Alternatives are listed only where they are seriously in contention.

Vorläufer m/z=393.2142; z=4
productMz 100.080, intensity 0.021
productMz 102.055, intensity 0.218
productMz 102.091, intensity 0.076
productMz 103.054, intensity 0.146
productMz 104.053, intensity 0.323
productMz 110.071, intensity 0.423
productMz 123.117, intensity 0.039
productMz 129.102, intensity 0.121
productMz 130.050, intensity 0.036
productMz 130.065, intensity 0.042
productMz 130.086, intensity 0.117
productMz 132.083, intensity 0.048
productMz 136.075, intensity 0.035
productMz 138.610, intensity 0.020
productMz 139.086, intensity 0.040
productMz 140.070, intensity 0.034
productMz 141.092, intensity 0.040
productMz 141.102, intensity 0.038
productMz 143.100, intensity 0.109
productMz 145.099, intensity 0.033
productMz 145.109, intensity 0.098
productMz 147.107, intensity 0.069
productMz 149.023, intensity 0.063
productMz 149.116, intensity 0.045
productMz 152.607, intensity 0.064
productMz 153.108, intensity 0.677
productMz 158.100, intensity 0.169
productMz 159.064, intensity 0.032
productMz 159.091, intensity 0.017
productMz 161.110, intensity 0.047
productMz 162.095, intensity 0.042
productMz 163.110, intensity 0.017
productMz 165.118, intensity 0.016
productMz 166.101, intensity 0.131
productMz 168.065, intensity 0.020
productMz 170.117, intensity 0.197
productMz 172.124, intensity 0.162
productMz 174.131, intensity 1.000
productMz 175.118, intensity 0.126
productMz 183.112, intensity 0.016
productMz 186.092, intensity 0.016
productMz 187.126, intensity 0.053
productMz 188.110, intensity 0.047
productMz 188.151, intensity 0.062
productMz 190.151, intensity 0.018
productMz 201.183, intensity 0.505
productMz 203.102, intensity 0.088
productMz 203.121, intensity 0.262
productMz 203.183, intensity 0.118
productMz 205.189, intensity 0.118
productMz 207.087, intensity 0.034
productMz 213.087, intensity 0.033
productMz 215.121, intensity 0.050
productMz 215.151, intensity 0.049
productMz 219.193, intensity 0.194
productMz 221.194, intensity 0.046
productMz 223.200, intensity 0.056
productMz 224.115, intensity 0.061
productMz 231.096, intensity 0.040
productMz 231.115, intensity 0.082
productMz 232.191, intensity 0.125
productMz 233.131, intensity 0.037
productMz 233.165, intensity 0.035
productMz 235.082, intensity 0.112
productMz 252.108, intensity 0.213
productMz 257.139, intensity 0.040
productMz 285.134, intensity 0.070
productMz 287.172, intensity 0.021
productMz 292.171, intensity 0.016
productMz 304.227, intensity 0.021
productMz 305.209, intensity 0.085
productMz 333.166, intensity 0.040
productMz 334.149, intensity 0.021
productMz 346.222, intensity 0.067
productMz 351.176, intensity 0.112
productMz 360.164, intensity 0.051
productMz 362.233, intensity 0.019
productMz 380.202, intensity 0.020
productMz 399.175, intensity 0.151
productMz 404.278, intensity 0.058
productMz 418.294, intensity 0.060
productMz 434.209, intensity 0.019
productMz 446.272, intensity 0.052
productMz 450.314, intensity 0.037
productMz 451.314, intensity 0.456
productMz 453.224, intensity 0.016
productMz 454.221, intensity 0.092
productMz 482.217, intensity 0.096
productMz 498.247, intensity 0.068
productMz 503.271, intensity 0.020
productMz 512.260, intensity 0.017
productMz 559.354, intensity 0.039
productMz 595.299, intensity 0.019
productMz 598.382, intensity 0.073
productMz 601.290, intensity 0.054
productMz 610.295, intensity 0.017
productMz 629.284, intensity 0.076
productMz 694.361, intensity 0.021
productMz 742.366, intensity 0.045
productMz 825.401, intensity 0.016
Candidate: MVNHFITEFK(itraq8)
Estimated confidence: 0.80
Runners-up: anything else (confidence 0.20)
Labelled peaks: 451.314 y1 | 598.382 y2 | 231.115 b2 | 482.217 b4 | 629.284 b5 | 742.366 b6 | 825.401 b7-H2O | 203.121 a2 | 454.221 a4 | 601.290 a5 | 102.055 E immonium | 104.053 M immonium | 110.071 H immonium | 305.209 intact tag

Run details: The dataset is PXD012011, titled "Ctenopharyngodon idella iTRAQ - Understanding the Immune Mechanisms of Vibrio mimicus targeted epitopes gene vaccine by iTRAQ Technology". The sample is from Ctenopharyngodon idella. The protein sample was treated with trypsin for digestion. Recorded on Q Exactive.